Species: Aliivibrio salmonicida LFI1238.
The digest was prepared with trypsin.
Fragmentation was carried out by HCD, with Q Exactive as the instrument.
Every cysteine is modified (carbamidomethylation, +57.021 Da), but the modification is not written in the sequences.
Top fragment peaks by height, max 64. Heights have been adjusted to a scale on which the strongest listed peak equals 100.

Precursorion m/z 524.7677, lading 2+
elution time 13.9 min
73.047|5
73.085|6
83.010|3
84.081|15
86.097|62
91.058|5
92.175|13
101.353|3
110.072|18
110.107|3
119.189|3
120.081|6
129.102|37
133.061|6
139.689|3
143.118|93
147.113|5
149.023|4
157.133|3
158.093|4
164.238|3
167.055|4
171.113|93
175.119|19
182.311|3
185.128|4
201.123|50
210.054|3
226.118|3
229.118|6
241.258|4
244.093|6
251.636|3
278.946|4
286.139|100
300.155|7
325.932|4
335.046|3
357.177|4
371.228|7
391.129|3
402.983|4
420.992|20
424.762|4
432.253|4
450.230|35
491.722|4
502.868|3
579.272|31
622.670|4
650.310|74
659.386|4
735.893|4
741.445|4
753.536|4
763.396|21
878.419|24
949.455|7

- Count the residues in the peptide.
  Its length is 10 residues.

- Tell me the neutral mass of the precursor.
  Subtract 1.00728 from the m/z and multiply the result by 2: 1047.521 Da.

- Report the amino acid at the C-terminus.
  That is arginine (R).

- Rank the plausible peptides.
  #1 VADIAESTSR - firm

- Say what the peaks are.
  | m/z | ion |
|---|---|
| 175.119 | y1 |
| 450.230 | y4 |
| 579.272 | y5 |
| 650.310 | y6 |
| 763.396 | y7 |
| 878.419 | y8 |
| 949.455 | y9 |
| 171.113 | b2 |
| 286.139 | b3 |
| 158.093 | y1-NH3 |
| 143.118 | a2 |
| 157.133 | int. IA-CO |
| 185.128 | int. IA |
| 201.123 | int. DI-CO |
| 229.118 | int. DI |
| 300.155 | int. ADI |
| 86.097 | immonium L/I |

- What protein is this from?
  Exported protein (VSAL_II0361, B6EQY5), residues 70 to 79.

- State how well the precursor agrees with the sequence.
  theoretical_mz=524.7671; error=+1.1 ppm.

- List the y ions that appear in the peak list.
  y1, y4, y5, y6, y7, y8 and y9.